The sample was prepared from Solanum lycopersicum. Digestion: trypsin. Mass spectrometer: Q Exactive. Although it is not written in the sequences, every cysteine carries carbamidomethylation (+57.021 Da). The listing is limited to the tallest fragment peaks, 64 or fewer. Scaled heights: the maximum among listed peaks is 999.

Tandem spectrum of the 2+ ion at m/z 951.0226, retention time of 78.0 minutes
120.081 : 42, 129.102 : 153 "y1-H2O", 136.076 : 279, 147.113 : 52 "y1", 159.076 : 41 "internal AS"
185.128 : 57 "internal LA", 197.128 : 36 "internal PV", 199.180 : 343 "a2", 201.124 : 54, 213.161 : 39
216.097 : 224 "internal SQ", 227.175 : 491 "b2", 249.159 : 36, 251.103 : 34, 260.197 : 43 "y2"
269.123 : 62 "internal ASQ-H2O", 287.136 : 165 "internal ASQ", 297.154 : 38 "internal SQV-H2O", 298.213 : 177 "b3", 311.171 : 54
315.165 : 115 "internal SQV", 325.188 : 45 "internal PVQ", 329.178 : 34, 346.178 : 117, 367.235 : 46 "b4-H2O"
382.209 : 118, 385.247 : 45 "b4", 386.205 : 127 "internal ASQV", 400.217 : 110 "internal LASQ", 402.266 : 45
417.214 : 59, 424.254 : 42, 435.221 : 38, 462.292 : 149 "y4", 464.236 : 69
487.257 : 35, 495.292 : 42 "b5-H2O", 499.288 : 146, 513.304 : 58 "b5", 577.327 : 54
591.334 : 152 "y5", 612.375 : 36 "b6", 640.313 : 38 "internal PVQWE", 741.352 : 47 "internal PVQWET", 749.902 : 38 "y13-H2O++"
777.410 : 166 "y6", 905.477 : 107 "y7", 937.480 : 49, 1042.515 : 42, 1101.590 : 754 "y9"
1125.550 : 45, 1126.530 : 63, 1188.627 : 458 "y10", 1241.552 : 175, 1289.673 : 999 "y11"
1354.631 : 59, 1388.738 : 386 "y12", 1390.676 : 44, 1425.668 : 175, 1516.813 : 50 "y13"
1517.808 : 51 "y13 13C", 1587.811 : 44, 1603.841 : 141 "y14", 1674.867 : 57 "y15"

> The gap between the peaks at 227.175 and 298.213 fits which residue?
A gap of 71.038 fits alanine (A), residue mass 71.037.

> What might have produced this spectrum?
- ILASQVTSPVQWETTIK, 0.99
Apparently also in the isolation window: LSYIALDYEQEIETSK/2 at m/z 951.47, with b2 201.124, y4 464.236, y9 1126.530, y10 1241.552, y11 1354.631, y12 1425.668